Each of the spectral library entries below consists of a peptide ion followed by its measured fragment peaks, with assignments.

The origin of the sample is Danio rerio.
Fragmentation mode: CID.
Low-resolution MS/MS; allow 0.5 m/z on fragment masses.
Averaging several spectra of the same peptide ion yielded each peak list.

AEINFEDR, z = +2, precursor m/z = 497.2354
172.80;123
200.80;290
285.60;113
290.20;114 y2
307.80;90
314.00;174 b3
384.20;103
388.60;217
397.20;376 y6 2+
411.00;123
411.60;145
419.20;434 y3
420.20;117 y3 isotope
426.00;94
428.20;118 b4
441.20;87
454.60;119
455.20;95
459.60;95
462.20;87
467.20;137
468.20;132
469.20;108
471.40;163
474.20;126
474.80;116
475.60;247
476.60;140
477.20;90
478.60;84
479.20;282
479.80;108
480.20;217
481.80;109
484.60;125
486.20;97
486.80;210
488.20;224
488.60;480 precursor-H2O 2+
489.20;375 precursor-NH3 2+
489.80;154
490.20;150
490.60;84
491.00;139
491.80;82
492.60;114
493.40;91
533.20;108
545.00;94
566.40;324 y4
567.20;83
575.20;111 b5
576.20;123
578.60;96
663.20;89
668.60;129
680.20;696 y5
681.40;310
681.80;264
682.20;107
687.40;130
793.40;999 y6
794.40;391 y6 isotope
795.40;137
Reliability: 99%

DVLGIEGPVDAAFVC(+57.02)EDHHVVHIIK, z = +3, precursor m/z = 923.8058
357.40;89
379.20;84
385.20;127 b4
470.20;137
498.20;154 b5
499.20;92
510.20;75 y4
582.20;115
609.40;127 y5
627.00;178
627.40;202 b6
628.00;108
684.20;77 b7
685.20;88
795.60;97
814.60;80
815.40;125
846.20;76
846.60;125
851.60;136
852.80;694 y14 2+ or y23 3+
853.20;447
854.20;126
888.00;125 y15 2+
889.00;77
911.80;94
913.40;72
915.20;75
945.40;95 y16 2+
946.00;71
983.80;70
998.60;143
1035.60;119
1043.60;370
1044.00;400 y18 2+
1044.60;215
1045.60;82
1046.80;77
1063.40;87
1064.20;82
1064.60;83
1072.00;907 y19 2+
1072.60;999
1073.60;408
1074.40;155
1118.80;123
1128.20;384
1128.80;184
1129.20;150
1129.80;203
1130.40;114
1136.60;994 y20 2+
1137.60;686
1138.00;363
1139.00;123
1193.00;167 y21 2+
1194.00;120
1194.40;99
1213.20;90
1222.00;385 y22 2+
1223.00;199
1224.20;90
1278.40;72 y23 2+
1279.20;101
Reliability: 99%

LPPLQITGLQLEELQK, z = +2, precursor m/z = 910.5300
339.20;164
436.40;244
482.00;140
517.40;198 y4
549.40;204 b5
588.00;165
595.40;172
646.40;165 y5
662.40;339 b6
717.80;157
746.60;153 b7-NH3
759.60;272 y6
763.60;267 b7
769.40;199
780.40;273
783.00;170
806.00;159
810.40;214
820.60;174 b8
853.20;345
854.00;720 y15 2+
854.60;999
855.00;546
855.60;351
862.00;221
869.00;146
869.40;156
870.60;279 y7-NH3
876.00;313
879.80;191
885.60;163
886.20;181
887.60;198 y7
891.60;202
893.40;157
899.00;236
899.80;318
900.80;225
901.40;258
902.00;281
902.60;281
903.40;242
933.60;201 b9
942.60;143
957.20;139
1000.80;182 y8
1011.60;243
1057.80;568 y9
1058.60;290
1061.80;255 b10
1090.40;206
1118.20;214
1158.20;438
1158.80;734 y10
1159.80;551 y10 isotope
1160.80;336
1271.80;220 y11
1272.80;318
1305.00;206
1513.00;191 y13
1610.20;222 y14
1611.00;367
1611.80;178
1612.20;162
Reliability: 99%